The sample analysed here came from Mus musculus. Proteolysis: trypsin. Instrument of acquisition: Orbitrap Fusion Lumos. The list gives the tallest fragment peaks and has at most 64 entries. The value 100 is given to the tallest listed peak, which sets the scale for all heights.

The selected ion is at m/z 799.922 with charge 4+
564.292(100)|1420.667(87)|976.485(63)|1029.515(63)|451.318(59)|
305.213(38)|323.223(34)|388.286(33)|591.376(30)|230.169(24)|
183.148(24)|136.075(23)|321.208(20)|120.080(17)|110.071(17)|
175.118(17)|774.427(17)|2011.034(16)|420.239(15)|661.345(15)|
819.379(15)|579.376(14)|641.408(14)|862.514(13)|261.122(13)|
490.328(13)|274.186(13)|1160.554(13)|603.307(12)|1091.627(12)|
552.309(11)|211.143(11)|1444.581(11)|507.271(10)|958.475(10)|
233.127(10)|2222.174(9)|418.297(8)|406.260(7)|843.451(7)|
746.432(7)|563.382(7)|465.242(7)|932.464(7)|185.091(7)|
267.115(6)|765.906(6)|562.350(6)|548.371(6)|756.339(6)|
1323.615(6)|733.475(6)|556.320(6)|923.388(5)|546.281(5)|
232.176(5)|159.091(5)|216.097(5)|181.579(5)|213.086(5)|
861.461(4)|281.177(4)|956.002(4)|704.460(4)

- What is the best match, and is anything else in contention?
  {"(tmtpro)-DSGPLSDPITGK(tmtpro)PYMPLSEAEEVR": 0.99}

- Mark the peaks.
  136.075 immonium Y, 175.118 y1, 183.148 internal PL-CO, 185.091 internal DP-CO, 211.143 internal PL, 213.086 internal DP, 233.127 internal PY-CO, 261.122 internal PY, 274.186 y2, 305.213 intact tag, 420.239 b1, 490.328 internal GK(tmtpro), 507.271 b2, 546.281 b3-H2O, 564.292 b3, 591.376 internal TGK(tmtpro), 603.307 y5, 661.345 b4, 704.460 internal ITGK(tmtpro), 746.432 a5, 774.427 b5, 819.379 y7, 843.451 b6-H2O, 861.461 b6, 932.464 y8, 958.475 b7-H2O, 976.485 b7, 1029.515 y9, 1160.554 y10, 1323.615 y11, 1420.667 y12, 2011.034 y15